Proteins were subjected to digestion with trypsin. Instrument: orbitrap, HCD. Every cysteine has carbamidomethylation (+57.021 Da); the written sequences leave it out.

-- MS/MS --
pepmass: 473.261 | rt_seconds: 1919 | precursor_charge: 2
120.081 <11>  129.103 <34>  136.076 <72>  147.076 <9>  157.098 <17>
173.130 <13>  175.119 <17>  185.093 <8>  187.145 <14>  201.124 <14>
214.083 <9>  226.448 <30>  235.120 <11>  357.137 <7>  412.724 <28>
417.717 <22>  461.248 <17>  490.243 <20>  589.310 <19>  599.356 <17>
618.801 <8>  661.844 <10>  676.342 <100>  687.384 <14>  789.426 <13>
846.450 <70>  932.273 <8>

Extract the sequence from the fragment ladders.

Neutral precursor mass: 944.507 Da, from m/z 473.261 at charge 2+.

The y series is read from the C-terminus and starts from water plus a proton (19.018):
y1 175.119: +156.101 = R
y3 490.243: +315.124 = a gap that may be E + W (this step gives no order)
y4 589.310: +99.067 = V
y5 676.342: +87.032 = S
y6 789.426: +113.084 = L/I
y7 846.450: +57.024 = G
Whole peptide (MH+) minus the last y ion: 99.06 = V

From these steps alone: VGLSV<gap 315.124>R. L stands for leucine or isoleucine, which have the same mass.

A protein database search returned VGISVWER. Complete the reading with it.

315.124 = WE (calculated 315.122)
The whole peptide comes to 944.508 Da, against 944.507 measured.

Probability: 99%
Fragment matches: 129.103 a2, 157.098 b2, 173.130 IS-28 internal, 175.119 y1, 201.124 IS internal, 490.243 y3, 589.310 y4, 676.342 y5, 789.426 y6, 846.450 y7